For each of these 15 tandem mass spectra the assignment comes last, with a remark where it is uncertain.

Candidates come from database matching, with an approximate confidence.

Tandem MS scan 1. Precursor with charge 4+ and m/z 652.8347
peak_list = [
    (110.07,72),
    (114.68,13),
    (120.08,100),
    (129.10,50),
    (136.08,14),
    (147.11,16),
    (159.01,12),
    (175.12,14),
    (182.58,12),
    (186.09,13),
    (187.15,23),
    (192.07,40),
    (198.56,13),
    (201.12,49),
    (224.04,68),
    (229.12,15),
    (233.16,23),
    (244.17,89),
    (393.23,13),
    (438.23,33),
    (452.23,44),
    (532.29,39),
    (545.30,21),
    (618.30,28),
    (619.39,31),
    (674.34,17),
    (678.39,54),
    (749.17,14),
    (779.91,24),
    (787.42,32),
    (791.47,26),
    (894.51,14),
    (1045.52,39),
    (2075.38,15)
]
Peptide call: LRFDFSHFGQVTKEELEQIER
Confidence: 90%
Could also be: -
Assignments:
y(1)	175.12
y(4)	545.30
y(5)	674.34
y(6)	787.42
y(8)	1045.52
y(13)++	779.91
b(4)	532.29
b(7)++	452.23
b(10)++	618.30
imm H	110.07
imm F	120.08

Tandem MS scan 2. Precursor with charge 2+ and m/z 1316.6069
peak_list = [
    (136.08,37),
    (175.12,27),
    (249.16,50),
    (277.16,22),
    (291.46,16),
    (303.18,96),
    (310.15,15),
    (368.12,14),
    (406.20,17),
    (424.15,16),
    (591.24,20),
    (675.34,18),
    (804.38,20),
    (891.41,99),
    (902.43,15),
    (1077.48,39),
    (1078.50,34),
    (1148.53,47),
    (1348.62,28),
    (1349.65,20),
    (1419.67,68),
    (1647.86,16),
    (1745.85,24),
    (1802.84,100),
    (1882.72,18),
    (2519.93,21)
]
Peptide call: LYEMFM[Oxidation]GPLDASIAWSESGLDGAR
Confidence: 70%
Could also be: LYEM[Oxidation]FMGPLDASIAWSESGLDGAR [20%]
Assignments (first sequence):
y(1)	175.12
y(3)	303.18
y(7)	675.34
y(8)	804.38
y(9)	891.41
y(10)	1077.48
y(11)	1148.53
y(13)	1348.62
y(14)	1419.67
b(2)	277.16
b(3)	406.20
a(2)	249.16
internal YEM	424.15
imm Y	136.08

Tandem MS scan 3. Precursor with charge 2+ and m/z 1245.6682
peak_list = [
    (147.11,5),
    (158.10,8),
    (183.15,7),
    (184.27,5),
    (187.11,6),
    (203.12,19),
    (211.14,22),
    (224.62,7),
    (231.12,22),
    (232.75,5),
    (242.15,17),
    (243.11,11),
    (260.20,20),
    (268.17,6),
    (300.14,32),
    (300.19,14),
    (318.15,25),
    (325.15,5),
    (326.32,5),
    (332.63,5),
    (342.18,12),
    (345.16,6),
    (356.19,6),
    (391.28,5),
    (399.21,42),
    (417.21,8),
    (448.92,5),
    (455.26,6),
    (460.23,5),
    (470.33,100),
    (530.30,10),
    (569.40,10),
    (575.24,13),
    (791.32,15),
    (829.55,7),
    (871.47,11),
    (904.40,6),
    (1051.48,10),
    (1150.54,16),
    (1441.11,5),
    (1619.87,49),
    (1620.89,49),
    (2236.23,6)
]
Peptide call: MVSVIQNVPTNFDTDLFVPIIK
Confidence: 90%
Could also be: -
Assignments:
y(1)	147.11
y(2)	260.20
y(4)	470.33
y(5)	569.40
y(7)	829.55
y(14)	1619.87
b(2)	231.12
b(3)	318.15
b(4)	417.21
b(5)	530.30
b(8)	871.47
b(3)-H2O	300.14
b(4)-H2O	399.21
a(2)	203.12
internal PI-CO	183.15
internal VS	187.11
internal PI	211.14
internal IQ	242.15
internal QN	243.11
internal SVI	300.19
internal QNV	342.18
internal IQN	356.19
internal VIQN	455.26
internal PTNFD	575.24

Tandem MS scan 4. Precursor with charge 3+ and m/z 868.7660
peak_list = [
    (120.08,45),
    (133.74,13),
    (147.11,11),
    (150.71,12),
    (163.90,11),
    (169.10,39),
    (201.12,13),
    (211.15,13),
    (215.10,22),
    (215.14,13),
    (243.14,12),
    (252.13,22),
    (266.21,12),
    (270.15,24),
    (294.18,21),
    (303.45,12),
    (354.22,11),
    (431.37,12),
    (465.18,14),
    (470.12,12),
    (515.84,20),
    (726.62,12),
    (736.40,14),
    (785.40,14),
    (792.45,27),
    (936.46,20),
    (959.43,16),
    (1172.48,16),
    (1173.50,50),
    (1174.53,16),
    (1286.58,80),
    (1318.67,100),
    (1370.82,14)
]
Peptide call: EERMENGIVDLPATLAEALEEFK
Confidence: 90%
Could also be: -
Assignments:
y(1)	147.11
y(2)	294.18
y(8)	936.46
y(12)	1318.67
b(8)	959.43
b(10)	1173.50
b(11)	1286.58
internal VD	215.10
internal TL	215.14
imm F	120.08

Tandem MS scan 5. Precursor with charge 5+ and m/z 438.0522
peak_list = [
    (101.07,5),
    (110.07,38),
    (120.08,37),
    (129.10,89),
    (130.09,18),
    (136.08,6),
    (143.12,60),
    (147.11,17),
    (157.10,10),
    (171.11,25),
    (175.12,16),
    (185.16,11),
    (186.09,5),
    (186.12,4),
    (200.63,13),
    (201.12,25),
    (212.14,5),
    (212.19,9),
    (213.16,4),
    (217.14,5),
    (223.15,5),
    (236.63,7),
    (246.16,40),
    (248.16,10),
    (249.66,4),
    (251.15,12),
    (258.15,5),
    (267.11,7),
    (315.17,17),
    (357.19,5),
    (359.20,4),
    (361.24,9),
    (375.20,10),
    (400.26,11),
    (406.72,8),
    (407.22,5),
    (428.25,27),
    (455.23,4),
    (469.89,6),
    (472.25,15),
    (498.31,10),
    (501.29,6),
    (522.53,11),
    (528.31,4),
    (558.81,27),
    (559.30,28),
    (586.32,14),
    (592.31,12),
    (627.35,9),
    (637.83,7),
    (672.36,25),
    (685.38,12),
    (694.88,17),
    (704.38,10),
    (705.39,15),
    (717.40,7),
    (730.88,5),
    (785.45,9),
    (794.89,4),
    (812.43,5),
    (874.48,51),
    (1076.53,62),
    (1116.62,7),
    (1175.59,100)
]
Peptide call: KGEITGVIGSKPPHILSPEAR
Confidence: 99%
Could also be: -
Assignments:
y(1)	175.12
y(2)	246.16
y(3)	375.20
y(4)	472.25
y(4)++	236.63
y(6)	672.36
y(7)	785.45
y(10)	1116.62
y(10)++	558.81
y(13)++	694.88
y(14)+++	501.29
b(2)	186.12
b(3)	315.17
b(4)	428.25
b(6)	586.32
b(7)	685.38
y(3)-H2O	357.19
y(4)-NH3	455.23
a(4)	400.26
internal TGV	258.15
imm H	110.07

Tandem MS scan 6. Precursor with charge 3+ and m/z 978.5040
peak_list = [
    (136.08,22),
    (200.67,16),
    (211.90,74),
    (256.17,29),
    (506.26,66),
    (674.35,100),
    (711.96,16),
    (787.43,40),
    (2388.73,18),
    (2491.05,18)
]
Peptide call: IAAVEAIASLVSEDELSADYVIPAPFDK
Confidence: 60%
Could also be: -
Assignments:
y(4)	506.26
y(6)	674.35
y(7)	787.43
b(3)	256.17
imm Y	136.08

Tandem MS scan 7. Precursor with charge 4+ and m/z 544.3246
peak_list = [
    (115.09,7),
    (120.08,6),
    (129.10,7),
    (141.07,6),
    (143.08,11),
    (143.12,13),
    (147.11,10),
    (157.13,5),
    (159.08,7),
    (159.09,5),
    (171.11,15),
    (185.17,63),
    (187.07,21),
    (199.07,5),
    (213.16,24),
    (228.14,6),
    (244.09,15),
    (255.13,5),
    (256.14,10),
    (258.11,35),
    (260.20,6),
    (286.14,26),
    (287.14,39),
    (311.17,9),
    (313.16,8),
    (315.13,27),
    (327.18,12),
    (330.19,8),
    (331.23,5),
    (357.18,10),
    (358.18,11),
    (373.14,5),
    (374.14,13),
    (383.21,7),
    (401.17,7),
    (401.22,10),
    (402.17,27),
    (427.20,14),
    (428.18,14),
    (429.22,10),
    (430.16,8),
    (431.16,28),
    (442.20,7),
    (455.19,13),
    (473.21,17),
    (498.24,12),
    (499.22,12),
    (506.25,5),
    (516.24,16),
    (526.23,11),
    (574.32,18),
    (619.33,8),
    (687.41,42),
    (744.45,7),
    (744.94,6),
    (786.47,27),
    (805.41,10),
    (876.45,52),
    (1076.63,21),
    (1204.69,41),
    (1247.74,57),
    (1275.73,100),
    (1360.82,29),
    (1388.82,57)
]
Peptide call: RPTIGRPIANAGALVLNEALK
Confidence: 90%
Could also be: -
Assignments:
y(1)	147.11
y(2)	260.20
y(3)	331.23
y(5)	574.32
y(6)	687.41
y(7)	786.47
b(10)	1076.63
b(12)	1204.69
b(13)	1275.73
b(14)	1388.82
b(15)++	744.45
y(1)-H2O	129.10
a(13)	1247.74
a(14)	1360.82
internal NEA	315.13
internal LNE	357.18

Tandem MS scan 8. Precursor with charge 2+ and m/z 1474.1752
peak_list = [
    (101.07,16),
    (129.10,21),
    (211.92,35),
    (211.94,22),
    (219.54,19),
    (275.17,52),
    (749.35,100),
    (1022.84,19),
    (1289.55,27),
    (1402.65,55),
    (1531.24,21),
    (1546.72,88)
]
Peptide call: EFVLDMAETHDIPYQYFVSGGGTDAGK
Confidence: 60%
Could also be: -
Assignments:
y(3)	275.17
y(9)	749.35
y(15)	1546.72
y(1)-H2O	129.10

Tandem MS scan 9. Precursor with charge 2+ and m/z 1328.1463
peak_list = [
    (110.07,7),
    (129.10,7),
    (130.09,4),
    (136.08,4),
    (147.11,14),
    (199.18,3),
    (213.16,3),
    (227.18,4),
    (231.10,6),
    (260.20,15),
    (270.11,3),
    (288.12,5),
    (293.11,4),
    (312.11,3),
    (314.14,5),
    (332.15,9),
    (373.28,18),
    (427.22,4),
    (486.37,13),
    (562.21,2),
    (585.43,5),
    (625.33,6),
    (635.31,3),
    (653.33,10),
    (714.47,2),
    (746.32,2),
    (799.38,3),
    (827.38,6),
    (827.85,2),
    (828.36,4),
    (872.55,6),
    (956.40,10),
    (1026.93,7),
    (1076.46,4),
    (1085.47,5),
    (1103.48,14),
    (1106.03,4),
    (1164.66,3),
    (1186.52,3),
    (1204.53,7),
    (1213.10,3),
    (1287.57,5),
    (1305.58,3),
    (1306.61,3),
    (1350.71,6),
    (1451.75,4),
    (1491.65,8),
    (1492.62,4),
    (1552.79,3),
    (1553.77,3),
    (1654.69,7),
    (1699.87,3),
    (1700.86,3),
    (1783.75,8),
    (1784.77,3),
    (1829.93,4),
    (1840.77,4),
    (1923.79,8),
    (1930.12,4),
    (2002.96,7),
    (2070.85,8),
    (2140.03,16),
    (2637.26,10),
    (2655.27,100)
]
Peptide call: TETIAHC[+71.0371]EFTTGEYEGTEVILLK
Confidence: 90%
Could also be: -
Assignments:
y(1)	147.11
y(2)	260.20
y(3)	373.28
y(4)	486.37
y(5)	585.43
y(6)	714.47
y(8)	872.55
y(10)	1164.66
y(12)	1350.71
y(13)	1451.75
y(14)	1552.79
y(15)	1699.87
y(17)	2002.96
y(18)	2140.03
y(19)++	1106.03
y(21)++	1213.10
b(2)	231.10
b(3)	332.15
b(6)	653.33
b(7)	827.38
b(8)	956.40
b(9)	1103.48
b(10)	1204.53
b(11)	1305.58
b(13)	1491.65
b(13)++	746.32
b(14)	1654.69
b(14)++	827.85
b(15)	1783.75
b(16)	1840.77
b(18)	2070.85
b(19)++	1085.47
y(1)-H2O	129.10
y(1)-NH3	130.09
b(3)-H2O	314.14
b(4)-H2O	427.22
b(6)-H2O	635.31
b(10)-H2O	1186.52
b(11)-H2O	1287.57
b(17)-H2O	1923.79
b(18)-H2O++	1026.93
b(19)-H2O++	1076.46
a(6)	625.33
a(7)	799.38
precursor	2655.27
internal IL-CO	199.18
internal VI	213.16
internal IL	227.18
internal TGE-H2O	270.11
internal TGE	288.12
internal EY	293.11
internal HC[+71.0371]	312.11
imm H	110.07
imm Y	136.08

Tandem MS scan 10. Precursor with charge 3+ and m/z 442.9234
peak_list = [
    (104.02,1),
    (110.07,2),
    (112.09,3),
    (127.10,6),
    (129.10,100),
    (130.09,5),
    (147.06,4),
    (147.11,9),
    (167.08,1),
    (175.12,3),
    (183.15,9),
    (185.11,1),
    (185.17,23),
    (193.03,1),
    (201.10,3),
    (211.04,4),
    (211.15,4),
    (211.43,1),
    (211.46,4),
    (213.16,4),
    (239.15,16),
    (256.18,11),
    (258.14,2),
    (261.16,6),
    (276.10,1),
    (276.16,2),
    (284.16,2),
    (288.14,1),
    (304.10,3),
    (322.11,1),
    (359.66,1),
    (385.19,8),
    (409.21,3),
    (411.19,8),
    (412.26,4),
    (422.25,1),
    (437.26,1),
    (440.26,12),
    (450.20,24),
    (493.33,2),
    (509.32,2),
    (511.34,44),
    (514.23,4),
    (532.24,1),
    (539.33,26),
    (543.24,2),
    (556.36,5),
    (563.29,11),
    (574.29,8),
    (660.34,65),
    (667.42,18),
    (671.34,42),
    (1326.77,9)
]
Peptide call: VRPSVKPIC[+71.0371]EK
Confidence: 90%
Could also be: -
Assignments:
y(1)	147.11
y(2)	276.16
y(3)	450.20
y(4)	563.29
y(5)	660.34
b(2)	256.18
b(4)	440.26
b(5)	539.33
b(6)	667.42
y(1)-H2O	129.10
y(1)-NH3	130.09
y(2)-H2O	258.14
b(2)-NH3	239.15
b(4)-H2O	422.25
a(5)	511.34
precursor	1326.77
internal PSV	284.16
internal PIC[+71.0371]	385.19
internal PIC[+71.0371]E	514.23
imm R-NH3	112.09

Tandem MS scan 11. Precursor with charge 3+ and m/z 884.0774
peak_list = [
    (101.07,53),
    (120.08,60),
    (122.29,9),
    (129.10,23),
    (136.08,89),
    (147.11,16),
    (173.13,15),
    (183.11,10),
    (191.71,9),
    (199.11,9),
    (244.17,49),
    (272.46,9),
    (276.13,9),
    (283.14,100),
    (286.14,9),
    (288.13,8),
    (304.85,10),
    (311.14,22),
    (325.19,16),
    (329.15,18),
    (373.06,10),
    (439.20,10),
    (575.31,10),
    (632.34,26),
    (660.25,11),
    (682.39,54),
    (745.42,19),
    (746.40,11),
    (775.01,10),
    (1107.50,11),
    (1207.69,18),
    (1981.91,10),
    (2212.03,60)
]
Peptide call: YFQPESDRFGDEC[+71.0371]LFIGPSFPK
Confidence: 90%
Could also be: -
Assignments:
y(1)	147.11
y(2)	244.17
y(5)	575.31
y(6)	632.34
y(7)	745.42
y(19)	2212.03
b(2)	311.14
b(3)	439.20
y(1)-H2O	129.10
a(2)	283.14
internal FQ	276.13
imm Q	101.07
imm F	120.08
imm Y	136.08

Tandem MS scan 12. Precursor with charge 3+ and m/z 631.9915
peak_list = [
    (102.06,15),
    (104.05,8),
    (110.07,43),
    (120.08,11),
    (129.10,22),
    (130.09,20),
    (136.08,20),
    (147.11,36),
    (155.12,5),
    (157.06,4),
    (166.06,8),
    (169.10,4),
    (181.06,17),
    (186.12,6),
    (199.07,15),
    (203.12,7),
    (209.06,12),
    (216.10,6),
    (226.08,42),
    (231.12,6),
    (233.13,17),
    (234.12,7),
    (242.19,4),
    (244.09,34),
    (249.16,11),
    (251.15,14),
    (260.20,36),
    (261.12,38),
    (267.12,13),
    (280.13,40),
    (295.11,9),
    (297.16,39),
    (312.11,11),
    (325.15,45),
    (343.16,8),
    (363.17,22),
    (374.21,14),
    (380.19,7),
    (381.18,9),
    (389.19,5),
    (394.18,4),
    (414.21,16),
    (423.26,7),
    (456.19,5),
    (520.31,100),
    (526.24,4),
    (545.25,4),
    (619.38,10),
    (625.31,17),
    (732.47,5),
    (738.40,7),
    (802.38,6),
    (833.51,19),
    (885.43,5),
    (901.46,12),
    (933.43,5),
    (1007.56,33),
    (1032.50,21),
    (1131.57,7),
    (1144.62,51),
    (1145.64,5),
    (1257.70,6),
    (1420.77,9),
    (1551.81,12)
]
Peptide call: ENVMYIHC[+71.0371]TLVPYIK
Confidence: 90%
Could also be: -
Assignments:
y(1)	147.11
y(2)	260.20
y(3)	423.26
y(4)	520.31
y(5)	619.38
y(6)	732.47
y(7)	833.51
y(8)	1007.56
y(9)	1144.62
y(10)	1257.70
y(11)	1420.77
y(12)	1551.81
b(2)	244.09
b(3)	343.16
y(1)-H2O	129.10
y(1)-NH3	130.09
y(2)-H2O	242.19
b(2)-H2O	226.08
b(3)-H2O	325.15
b(4)-H2O	456.19
a(1)	102.06
a(2)	216.10
internal VM-CO	203.12
internal VM	231.12
internal PY-CO	233.13
internal IH	251.15
internal PY	261.12
internal MY-CO	267.12
internal MY	295.11
internal HC[+71.0371]	312.11
internal PYI	374.21
internal C[+71.0371]TL	389.19
internal VMY	394.18
internal YIH	414.21
internal IHC[+71.0371]T	526.24
internal MYIH	545.25
imm M	104.05
imm H	110.07
imm Y	136.08

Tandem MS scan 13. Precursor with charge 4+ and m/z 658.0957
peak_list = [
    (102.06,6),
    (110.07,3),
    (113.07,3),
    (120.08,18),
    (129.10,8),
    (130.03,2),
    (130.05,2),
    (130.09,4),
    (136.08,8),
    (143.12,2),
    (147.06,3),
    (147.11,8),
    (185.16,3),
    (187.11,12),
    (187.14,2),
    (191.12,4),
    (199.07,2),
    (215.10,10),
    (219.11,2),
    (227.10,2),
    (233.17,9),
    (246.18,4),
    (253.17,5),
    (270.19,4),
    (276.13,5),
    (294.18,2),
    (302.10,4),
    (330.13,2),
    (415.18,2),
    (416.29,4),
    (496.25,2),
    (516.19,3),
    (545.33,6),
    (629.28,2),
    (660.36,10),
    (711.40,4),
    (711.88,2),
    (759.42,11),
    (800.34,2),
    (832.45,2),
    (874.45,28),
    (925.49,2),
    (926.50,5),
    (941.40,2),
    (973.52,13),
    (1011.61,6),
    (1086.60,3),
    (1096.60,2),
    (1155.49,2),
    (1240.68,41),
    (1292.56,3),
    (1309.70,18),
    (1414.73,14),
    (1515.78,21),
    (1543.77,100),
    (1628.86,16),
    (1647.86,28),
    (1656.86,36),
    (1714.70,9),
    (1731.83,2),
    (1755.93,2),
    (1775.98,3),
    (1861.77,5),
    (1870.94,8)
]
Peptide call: LRPFLLRDGGDC[+71.0371]ELVDVDEGIVK
Confidence: 90%
Could also be: -
Assignments:
y(1)	147.11
y(2)	246.18
y(4)	416.29
y(5)	545.33
y(6)	660.36
y(7)	759.42
y(8)	874.45
y(9)	973.52
y(10)	1086.60
b(2)	270.19
b(8)	1011.61
b(11)	1240.68
b(12)	1414.73
b(13)	1543.77
b(14)	1656.86
b(15)	1755.93
b(16)	1870.94
y(1)-H2O	129.10
y(1)-NH3	130.09
b(2)-NH3	253.17
a(13)	1515.78
a(14)	1628.86
internal VD-CO	187.11
internal VD	215.10
internal DEG	302.10
internal DVD	330.13
internal DEGI	415.18
imm E	102.06
imm F	120.08

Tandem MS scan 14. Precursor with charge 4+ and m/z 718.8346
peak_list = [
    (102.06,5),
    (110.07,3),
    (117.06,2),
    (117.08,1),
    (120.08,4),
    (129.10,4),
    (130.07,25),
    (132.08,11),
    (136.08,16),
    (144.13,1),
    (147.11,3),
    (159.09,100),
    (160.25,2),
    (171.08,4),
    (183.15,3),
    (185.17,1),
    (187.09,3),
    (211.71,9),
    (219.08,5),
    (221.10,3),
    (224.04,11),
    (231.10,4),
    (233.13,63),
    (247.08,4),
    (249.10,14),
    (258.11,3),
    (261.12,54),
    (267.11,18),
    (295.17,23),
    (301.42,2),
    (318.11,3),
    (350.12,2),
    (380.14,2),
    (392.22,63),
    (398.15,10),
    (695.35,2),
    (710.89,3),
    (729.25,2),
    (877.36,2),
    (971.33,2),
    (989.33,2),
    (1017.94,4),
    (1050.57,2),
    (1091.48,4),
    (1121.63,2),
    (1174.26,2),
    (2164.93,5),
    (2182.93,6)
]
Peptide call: EHMTDDMEKPTHAIDSLTEWIPYI
Confidence: 90%
Could also be: -
Assignments:
y(2)	295.17
y(3)	392.22
b(2)	267.11
b(3)	398.15
b(6)	729.25
b(8)	989.33
b(19)++	1091.48
b(2)-H2O	249.10
b(3)-H2O	380.14
b(8)-H2O	971.33
b(18)-H2O++	1017.94
b(19)-NH3	2164.93
a(1)	102.06
internal DM-CO	219.08
internal TE	231.10
internal PY-CO	233.13
internal DM	247.08
internal PY	261.12
imm H	110.07
imm Y	136.08
imm W	159.09

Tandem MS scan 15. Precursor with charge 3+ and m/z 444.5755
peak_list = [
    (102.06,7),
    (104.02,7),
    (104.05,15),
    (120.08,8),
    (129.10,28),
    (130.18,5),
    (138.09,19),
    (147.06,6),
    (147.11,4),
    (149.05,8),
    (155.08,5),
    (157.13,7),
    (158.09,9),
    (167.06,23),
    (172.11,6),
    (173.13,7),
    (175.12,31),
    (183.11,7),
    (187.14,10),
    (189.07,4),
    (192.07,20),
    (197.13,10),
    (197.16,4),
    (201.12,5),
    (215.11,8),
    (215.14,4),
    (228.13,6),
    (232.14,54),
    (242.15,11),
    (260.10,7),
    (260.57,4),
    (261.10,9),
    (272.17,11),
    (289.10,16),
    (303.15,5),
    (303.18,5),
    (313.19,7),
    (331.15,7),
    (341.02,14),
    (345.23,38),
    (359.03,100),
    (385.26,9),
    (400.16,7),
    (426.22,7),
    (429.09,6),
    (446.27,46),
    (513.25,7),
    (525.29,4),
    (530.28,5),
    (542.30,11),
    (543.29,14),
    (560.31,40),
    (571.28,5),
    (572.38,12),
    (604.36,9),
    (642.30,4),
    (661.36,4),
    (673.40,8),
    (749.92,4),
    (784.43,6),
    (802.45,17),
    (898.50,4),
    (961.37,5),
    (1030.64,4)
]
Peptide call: NC[+71.0371]KIELNTLGR
Confidence: 90%
Could also be: -
Assignments:
y(1)	175.12
y(2)	232.14
y(3)	345.23
y(4)	446.27
y(5)	560.31
y(6)	673.40
y(7)	802.45
b(2)	289.10
b(4)	530.28
y(1)-NH3	158.09
y(2)-NH3	215.11
y(5)-H2O	542.30
y(5)-NH3	543.29
y(7)-H2O	784.43
y(8)-NH3	898.50
b(3)-NH3	400.16
b(4)-NH3	513.25
a(2)	261.10
internal TL-CO	187.14
internal TL-H2O	197.13
internal TL	215.14
internal LN	228.13
internal C[+71.0371]K	303.15
imm E	102.06

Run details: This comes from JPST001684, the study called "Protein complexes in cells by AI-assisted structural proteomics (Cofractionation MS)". Source organism: Bacillus subtilis subsp. subtilis str. 168. Enzyme: trypsin. MS/MS acquired on Q Exactive.